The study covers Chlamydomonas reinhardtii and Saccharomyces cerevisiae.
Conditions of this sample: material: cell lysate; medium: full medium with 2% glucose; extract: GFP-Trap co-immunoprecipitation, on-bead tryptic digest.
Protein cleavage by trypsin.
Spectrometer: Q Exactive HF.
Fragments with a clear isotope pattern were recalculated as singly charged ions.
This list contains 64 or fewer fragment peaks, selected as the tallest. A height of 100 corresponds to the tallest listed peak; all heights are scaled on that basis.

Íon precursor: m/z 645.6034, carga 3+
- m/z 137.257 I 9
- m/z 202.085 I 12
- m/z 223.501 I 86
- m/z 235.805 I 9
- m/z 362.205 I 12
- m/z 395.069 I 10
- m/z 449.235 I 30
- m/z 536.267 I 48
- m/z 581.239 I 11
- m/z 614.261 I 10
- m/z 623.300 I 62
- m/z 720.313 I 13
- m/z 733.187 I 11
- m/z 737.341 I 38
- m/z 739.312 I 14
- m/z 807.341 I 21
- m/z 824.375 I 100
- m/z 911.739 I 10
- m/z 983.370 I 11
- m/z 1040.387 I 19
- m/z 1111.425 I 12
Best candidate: LNGHDSDEDGASNSSSSQK, probability 99%
PTMs: none
Formula: C73H115N25O37
Precursor error: -0.1 ppm
Cleavages seen: 8 of 18
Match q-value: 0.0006
Ion assignments:
362.205 y3
449.235 y4
536.267 y5
623.300 y6
720.313 y7-17
737.341 y7
807.341 y8-17
824.375 y8
983.370 b9
1040.387 b10
1111.425 b11